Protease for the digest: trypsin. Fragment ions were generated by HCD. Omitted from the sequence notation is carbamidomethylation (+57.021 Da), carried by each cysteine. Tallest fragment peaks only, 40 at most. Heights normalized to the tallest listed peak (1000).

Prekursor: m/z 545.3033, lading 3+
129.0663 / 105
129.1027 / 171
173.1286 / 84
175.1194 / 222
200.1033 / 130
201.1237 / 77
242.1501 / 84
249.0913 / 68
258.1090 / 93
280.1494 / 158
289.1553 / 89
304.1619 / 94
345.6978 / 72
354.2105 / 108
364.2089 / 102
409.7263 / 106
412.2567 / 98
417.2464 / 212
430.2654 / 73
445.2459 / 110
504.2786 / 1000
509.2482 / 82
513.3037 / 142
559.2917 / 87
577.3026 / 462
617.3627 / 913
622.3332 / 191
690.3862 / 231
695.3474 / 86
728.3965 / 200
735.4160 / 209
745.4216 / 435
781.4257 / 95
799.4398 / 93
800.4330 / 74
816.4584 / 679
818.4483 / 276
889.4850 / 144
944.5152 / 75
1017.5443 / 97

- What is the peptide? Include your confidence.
  #1 KTVTM[Oxidation]LQAQLSLER | confident, 99%

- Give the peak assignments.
  * 175.12 = y1
* 304.16 = y2
* 417.25 = y3
* 504.28 = y4
* 617.36 = y5
* 745.42 = y6
* 816.46 = y7
* 944.52 = y8
* 430.27 = b4
* 577.30 = b5
* 289.16 = b5²⁺
* 690.39 = b6
* 345.70 = b6²⁺
* 818.45 = b7
* 409.73 = b7²⁺
* 889.49 = b8
* 445.25 = b8²⁺
* 1017.54 = b9
* 728.40 = y6-NH3
* 364.21 = y6-H2O²⁺
* 799.44 = y7-NH3
* 412.26 = b4-H2O
* 513.30 = b5-CH4SO
* 559.29 = b5-H2O
* 280.15 = b5-H2O²⁺
* 800.43 = b7-H2O
* 173.13 = internal TV-CO
* 200.10 = internal QA
* 201.12 = internal TV
* 242.15 = internal LQ
* 249.09 = internal TM[Oxidation]

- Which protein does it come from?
  Cerebellar degeneration-related protein 2 (CDR2, Q01850), residues 200 to 213.

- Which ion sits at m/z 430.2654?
  The ion at m/z 430.2654 is b4, corresponding to the first 4 residues (KTVT), charge 1+.

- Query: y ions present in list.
  y1, y2, y3, y4, y5, y6, y7 and y8.

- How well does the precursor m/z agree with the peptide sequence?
  The calculated value is m/z 545.3029, and the resulting error is +0.7 ppm.